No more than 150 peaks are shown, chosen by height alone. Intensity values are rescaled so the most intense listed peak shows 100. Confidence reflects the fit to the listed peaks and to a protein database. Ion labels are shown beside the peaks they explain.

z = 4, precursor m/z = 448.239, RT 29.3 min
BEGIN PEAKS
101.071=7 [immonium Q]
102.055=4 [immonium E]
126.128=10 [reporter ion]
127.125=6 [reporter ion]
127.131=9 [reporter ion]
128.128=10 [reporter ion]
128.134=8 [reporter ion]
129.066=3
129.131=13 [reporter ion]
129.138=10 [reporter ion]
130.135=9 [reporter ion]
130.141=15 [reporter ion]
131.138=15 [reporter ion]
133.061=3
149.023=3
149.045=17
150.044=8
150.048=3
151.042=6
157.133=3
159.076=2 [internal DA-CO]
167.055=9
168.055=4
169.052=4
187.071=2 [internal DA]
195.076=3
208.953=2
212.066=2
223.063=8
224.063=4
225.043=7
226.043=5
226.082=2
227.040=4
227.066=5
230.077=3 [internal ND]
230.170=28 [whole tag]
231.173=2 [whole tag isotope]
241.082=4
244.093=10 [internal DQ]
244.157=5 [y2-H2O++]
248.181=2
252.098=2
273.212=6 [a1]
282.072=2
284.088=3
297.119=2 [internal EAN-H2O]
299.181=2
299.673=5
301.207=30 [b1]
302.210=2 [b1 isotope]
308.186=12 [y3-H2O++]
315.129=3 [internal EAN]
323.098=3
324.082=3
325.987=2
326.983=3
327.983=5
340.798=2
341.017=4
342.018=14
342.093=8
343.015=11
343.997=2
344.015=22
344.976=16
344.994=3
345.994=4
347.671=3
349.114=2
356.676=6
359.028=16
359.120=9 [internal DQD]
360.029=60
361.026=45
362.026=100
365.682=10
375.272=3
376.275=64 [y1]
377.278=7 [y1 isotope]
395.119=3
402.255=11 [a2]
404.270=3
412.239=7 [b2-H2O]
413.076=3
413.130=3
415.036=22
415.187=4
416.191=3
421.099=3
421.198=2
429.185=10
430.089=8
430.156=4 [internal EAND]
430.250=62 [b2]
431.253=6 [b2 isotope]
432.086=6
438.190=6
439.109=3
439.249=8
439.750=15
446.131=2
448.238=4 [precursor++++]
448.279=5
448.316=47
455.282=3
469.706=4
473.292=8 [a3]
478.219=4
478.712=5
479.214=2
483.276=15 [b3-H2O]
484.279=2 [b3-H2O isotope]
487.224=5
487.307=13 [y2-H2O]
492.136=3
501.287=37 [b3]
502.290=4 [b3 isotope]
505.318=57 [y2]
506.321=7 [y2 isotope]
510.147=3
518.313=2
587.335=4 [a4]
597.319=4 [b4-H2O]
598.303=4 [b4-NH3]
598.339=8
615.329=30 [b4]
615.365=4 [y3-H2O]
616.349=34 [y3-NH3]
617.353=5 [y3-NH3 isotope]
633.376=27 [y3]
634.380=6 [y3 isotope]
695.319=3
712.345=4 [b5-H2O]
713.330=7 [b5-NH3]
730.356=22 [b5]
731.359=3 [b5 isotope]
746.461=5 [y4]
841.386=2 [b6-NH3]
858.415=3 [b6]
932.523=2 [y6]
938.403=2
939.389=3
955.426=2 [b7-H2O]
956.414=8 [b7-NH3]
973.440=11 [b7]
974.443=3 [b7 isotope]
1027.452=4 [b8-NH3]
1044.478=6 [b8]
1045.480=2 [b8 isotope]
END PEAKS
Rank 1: [+229.1629]-AEANDQDAIQEK[+229.1629] 99%
Elemental formula: C69[13C]8H126N18[15N]2O28 | Share of listed intensity explained: 52% | Protein match: Myotilin (Myot, Q9JIF9) | Residues: 233-244 | Protein's organism: Mus musculus | Measured neutral mass: 1788.927 Da | Order not shown by the fragments: none

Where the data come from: Taxonomy: Mus musculus. Sample details: strain: C57BL/6J; material: quadriceps muscle; extract: TiO2 phosphopeptide enrichment (acetyl-lysine flow-through); sex: male; mixed groups: young, aged, aged + Corylin, pooled reference. Digestion enzyme: trypsin. The mass spectrometer used for acquisition was Orbitrap Fusion Lumos.